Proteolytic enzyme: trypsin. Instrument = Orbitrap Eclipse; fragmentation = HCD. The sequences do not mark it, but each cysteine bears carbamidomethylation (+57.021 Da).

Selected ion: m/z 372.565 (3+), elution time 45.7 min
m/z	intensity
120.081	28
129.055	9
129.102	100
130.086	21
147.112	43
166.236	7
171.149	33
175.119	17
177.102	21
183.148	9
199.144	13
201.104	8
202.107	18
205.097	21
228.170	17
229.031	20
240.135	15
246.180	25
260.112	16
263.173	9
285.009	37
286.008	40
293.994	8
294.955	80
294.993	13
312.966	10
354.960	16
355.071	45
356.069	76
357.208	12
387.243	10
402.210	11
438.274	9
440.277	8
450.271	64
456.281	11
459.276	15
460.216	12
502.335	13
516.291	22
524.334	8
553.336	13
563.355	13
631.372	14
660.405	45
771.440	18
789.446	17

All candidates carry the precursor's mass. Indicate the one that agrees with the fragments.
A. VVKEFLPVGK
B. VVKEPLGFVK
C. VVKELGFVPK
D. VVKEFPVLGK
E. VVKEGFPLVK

Choice B, VVKEPLGFVK. The matched b and y ions number 6 for A, 10 for B, 6 for C, 6 for D and 7 for E.

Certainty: 99%
Fragment matches:
ion	m/z
F immonium	120.081
y1-H2O	129.102
y1-NH3	130.086
y1	147.112
a2	171.149
b2	199.144
y2-H2O	228.170
y2	246.180
b4-H2O	438.274
y4	450.271
b4	456.281
y8++	459.276
b5	553.336
y5	563.355
y6	660.405
y7-H2O	771.440
y7	789.446